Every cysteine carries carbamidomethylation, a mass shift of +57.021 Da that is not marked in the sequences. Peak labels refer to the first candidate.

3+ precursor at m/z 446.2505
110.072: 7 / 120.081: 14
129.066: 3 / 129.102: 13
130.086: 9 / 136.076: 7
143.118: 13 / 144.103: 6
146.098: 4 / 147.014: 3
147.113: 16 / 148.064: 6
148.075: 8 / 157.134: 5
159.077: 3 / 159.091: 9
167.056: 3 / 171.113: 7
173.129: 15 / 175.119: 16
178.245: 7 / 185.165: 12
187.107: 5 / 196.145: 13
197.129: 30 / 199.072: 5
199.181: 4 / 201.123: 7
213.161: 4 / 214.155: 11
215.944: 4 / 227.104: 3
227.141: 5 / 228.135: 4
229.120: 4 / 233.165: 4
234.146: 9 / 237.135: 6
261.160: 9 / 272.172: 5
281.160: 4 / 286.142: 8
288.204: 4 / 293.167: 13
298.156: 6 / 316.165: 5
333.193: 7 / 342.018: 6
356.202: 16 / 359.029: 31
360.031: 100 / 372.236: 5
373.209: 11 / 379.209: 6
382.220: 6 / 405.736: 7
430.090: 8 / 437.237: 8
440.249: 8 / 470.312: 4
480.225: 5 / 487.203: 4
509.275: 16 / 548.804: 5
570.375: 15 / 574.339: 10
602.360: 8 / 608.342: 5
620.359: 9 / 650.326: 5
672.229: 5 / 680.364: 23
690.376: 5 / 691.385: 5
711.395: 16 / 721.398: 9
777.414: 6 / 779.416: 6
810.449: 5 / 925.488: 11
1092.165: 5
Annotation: 147.11 = y1; 333.19 = y2; 574.34 = y4; 711.40 = y5; 356.20 = y5++; 405.74 = y6++; 925.49 = y7; 129.10 = y1-H2O; 130.09 = y1-NH3; 316.17 = y2-NH3; 281.16 = b3-H2O; 509.28 = b5-H2O; 608.34 = b6-H2O; 373.21 = b7-H2O++; 437.24 = b8-H2O++; 214.16 = a2; 440.25 = prec-H2O+++; 286.14 = int(GLD); 379.21 = int(HQL); 110.07 = imm H; 159.09 = imm W
Rank 1: QIGLDVHQLWK
Confidence in the match: firm, 99%
Modified residues: none; Calculated monoisotopic mass: 1335.7299 Da; Precursor error: -0.2 ppm; Explained intensity: 27%; Backbone bonds with an ion: 6 of 10; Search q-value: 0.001

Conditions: The sample is from Caenorhabditis elegans. Recorded for this sample: material: whole body; genotype: wild type; treatment: Escherichia coli OP50 (control); time: 12 h post L4 (young adult); medium: peptone-free medium plates. The proteins underwent trypsin digestion. The spectra come from Orbitrap Fusion Lumos, and fragmentation was by HCD.